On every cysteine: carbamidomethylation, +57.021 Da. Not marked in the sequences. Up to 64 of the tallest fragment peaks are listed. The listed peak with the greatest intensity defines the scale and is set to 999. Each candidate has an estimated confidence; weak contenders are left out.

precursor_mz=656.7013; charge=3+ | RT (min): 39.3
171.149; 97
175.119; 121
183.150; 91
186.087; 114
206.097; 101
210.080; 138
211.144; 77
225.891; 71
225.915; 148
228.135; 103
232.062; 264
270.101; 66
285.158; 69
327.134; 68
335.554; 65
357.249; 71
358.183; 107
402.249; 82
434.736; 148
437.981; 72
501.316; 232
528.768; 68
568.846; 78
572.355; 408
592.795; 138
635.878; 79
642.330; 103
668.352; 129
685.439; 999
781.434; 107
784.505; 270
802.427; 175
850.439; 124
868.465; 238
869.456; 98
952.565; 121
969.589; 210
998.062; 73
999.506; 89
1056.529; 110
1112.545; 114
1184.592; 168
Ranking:
1) SNRPVNLSMGQVLAVNLR: near certain
Modifications: none; Elemental formula: C83H146N28O25S; Backbone bonds with an ion: 12 of 17; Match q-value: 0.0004; Measured neutral mass: 1967.082 Da
What each peak is:
- y6, 685.439
- y5, 572.355
- y7, 784.505
- b8, 868.465
- y4, 501.316
- y9, 969.589
- b11, 1184.592
- b8^2, 434.736
- b11^2, 592.795
- b6, 668.352
- y9-NH3, 952.565
- y1, 175.119
- internal GQ, 186.087
- b10, 1056.529
- b3, 358.183
- b7, 781.434
- internal NL, 228.135
- b12^2, 642.330
- b9, 999.506
- y3, 402.249
- internal GQV, 285.158
- b10^2, 528.768

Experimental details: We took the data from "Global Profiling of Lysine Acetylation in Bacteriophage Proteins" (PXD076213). Digestion was done with trypsin. Note that the data were acquired on Q Exactive HF with HCD fragmentation.